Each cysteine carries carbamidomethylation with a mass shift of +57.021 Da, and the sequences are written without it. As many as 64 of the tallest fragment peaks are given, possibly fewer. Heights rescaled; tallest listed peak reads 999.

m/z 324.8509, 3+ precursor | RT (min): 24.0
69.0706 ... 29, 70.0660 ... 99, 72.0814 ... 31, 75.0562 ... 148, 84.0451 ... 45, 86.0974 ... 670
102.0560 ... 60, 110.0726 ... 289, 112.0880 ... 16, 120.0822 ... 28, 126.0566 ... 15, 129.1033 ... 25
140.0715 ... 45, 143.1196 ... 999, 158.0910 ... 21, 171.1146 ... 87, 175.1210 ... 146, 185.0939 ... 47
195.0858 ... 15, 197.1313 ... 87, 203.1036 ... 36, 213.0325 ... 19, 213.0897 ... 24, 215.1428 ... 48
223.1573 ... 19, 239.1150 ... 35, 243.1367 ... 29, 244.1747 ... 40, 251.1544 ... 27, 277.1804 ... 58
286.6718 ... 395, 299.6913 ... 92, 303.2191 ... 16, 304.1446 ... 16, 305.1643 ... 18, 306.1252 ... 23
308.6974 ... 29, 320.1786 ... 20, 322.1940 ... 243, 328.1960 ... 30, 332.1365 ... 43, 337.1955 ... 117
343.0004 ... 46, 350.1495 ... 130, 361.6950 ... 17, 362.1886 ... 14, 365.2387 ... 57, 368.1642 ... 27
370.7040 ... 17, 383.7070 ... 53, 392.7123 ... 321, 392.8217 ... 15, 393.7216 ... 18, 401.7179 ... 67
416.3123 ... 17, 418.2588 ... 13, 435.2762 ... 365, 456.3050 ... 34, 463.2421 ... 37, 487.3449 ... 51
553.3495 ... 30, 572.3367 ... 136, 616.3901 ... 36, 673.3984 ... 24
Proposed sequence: GIETHLFR (prob. 99%)
Chemical formula: C44H69N13O12 | Theoretical neutral mass: 971.5189 Da | Observed mass: 971.531 Da | Termini: one end was not made by the enzyme
Peak identities:
| m/z | ion |
|---|---|
| 175.1210 | y1 |
| 322.1940 | y2 |
| 435.2762 | y3 |
| 572.3367 | y4 |
| 286.6718 | y4²⁺ |
| 337.1955 | y5²⁺ |
| 401.7179 | y6²⁺ |
| 171.1146 | b2 |
| 305.1643 | y2-NH3 |
| 392.7123 | y6-H2O²⁺ |
| 143.1196 | a2 |
| 215.1428 | int(IE-CO) |
| 223.1573 | int(HL-CO) |
| 239.1150 | int(TH) |
| 243.1367 | int(IE) |
| 251.1544 | int(HL) |
| 84.0451 | imm. E-H2O |
| 86.0974 | imm. L/I |
| 102.0560 | imm. E |
| 110.0726 | imm. H |
| 112.0880 | imm. R-NH3 |
| 120.0822 | imm. F |

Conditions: In terms of species, the sample is from Homo sapiens. The sample: strain: HK-2; material: cells. enzyme=trypsin. Acquisition details: instrument Q Exactive, fragmentation HCD.